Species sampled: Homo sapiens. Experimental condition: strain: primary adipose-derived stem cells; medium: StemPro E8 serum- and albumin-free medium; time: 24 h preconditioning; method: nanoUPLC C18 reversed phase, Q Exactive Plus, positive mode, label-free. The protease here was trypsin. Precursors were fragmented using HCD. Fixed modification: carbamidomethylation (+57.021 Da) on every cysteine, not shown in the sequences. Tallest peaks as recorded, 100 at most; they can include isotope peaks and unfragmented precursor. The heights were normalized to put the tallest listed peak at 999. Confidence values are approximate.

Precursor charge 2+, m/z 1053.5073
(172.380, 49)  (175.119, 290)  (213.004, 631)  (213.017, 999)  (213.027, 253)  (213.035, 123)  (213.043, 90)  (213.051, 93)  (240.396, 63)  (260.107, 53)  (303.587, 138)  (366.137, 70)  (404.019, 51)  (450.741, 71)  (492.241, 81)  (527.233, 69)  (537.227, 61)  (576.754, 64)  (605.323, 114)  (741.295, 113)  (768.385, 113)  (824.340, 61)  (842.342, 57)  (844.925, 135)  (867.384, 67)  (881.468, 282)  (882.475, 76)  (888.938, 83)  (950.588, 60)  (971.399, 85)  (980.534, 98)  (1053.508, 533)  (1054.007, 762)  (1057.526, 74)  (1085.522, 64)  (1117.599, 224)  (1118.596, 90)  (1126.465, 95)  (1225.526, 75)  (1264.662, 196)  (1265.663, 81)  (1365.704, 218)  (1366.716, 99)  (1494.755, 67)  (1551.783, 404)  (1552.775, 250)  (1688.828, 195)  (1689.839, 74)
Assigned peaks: 175.119 y1; 260.107 b2; 492.241 y4; 537.227 b5-H2O; 605.323 y5; 741.295 b7; 768.385 y6; 824.340 b8-H2O; 842.342 b8; 844.925 y14++; 881.468 y7; 882.475 y7 isotope; 971.399 b9-H2O; 980.534 y8; 1053.508 prec++; 1054.007 prec++ isotope; 1117.599 y9; 1118.596 y9 isotope; 1126.465 b10; 1225.526 b11; 1264.662 y10; 1265.663 y10 isotope; 1365.704 y11; 1366.716 y11 isotope; 1494.755 y12; 1551.783 y13; 1552.775 y13 isotope; 1688.828 y14; 1689.839 y14 isotope
Best hit: MQASHGETFHVLYLTTDR (confident, 99%)
Error: +0.0 ppm
Matched intensity: 62%
Backbone bonds with an ion: 13 of 17
Protein: Semaphorin-7A (SEMA7A, O75326)
Protein positions: 416-433
Taxon: Homo sapiens
Measured neutral mass: 2105.000 Da